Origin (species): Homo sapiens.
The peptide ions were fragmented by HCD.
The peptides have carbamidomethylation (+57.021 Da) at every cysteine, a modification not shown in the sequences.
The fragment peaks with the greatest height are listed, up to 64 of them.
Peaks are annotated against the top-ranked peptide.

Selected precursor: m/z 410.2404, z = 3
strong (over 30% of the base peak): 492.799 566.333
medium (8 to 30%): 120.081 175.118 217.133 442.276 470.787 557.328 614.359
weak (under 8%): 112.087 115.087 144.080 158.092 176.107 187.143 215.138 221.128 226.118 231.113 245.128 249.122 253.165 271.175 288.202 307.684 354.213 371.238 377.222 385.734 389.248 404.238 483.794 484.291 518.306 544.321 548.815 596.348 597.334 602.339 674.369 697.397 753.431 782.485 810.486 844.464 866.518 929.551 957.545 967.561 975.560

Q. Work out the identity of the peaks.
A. 112.087 -> imm R-NH3, 120.081 -> imm F, 158.092 -> y1-NH3, 175.118 -> y1, 187.143 -> internal TL-CO, 215.138 -> internal TL, 217.133 -> a2, 221.128 -> internal FT-CO, 226.118 -> internal PQ, 231.113 -> internal FT-H2O, 245.128 -> b2, 249.122 -> internal FT, 271.175 -> y2-NH3, 288.202 -> y2, 307.684 -> y5++, 371.238 -> y3-H2O, 377.222 -> y6-NH3++, 385.734 -> y6++, 389.248 -> y3, 404.238 -> precursor-H2O+++, 442.276 -> y7++, 483.794 -> y8-H2O++, 484.291 -> y8-NH3++, 492.799 -> y8++, 518.306 -> internal FTLR, 557.328 -> y9-H2O++, 566.333 -> y9++, 596.348 -> y5-H2O, 597.334 -> y5-NH3, 614.359 -> y5, 753.431 -> y6-NH3, 866.518 -> y7-NH3, 967.561 -> y8-NH3

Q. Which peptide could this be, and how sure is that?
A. PFTLRPQTLR (confident)

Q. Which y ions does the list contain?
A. y1, y2, y3, y5, y6, y7, y8 and y9.

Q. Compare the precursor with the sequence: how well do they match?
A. The expected m/z is 410.2435, making the error -7.7 ppm.

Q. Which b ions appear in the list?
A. b2.

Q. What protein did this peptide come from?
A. Intron Large complex component GCFC2 (GCFC2, P16383), residues 190 to 199.